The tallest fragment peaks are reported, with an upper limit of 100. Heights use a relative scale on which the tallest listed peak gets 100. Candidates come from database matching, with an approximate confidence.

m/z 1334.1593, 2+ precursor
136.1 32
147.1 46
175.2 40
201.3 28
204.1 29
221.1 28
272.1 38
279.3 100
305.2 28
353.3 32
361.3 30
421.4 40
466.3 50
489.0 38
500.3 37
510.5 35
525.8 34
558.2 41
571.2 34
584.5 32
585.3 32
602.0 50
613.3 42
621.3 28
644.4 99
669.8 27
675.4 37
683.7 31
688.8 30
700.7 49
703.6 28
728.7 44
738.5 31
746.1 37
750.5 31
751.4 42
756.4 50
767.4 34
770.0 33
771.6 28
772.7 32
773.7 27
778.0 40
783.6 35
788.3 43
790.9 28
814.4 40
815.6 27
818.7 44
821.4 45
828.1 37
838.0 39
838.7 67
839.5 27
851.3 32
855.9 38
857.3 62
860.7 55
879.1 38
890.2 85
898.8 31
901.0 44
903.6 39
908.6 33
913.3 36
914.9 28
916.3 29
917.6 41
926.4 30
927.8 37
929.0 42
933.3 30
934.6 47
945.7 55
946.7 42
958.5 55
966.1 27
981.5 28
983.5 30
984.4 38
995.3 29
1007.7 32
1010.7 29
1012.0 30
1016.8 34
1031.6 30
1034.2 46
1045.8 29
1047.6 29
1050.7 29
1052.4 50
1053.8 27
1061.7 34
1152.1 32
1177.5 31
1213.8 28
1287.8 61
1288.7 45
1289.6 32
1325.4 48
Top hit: HSQIFSTAEDNQSAVTIHVLQGER
Confidence: high
Modifications: none
Chemical formula: C113H179N35O40
Precursor mass error: -0.3 ppm
Intensity explained: 7%
Bonds covered: 5 of 23
Measured neutral mass: 2666.304 Da
Peak assignments: 175.2 y1 +R | 361.3 y3 +GE | 353.3 b3 +HSQ | 466.3 b4 +I | 613.3 b5 +F | 983.5 b9-H2O | 1325.4 precursor-H2O++

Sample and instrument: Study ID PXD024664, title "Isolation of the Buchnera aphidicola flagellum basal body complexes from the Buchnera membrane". The sample was taken from Buchnera aphidicola str. APS (Acyrthosiphon pisum). Sample details: strain: APS (symbiont of Acyrthosiphon pisum); material: Buchnera cells isolated from pea aphids; host: Acyrthosiphon pisum line LSR1, 4th instar. Enzymatic digestion was performed using trypsin. Spectra were acquired on Orbitrap Fusion. Fragment tolerance: 0.5 m/z.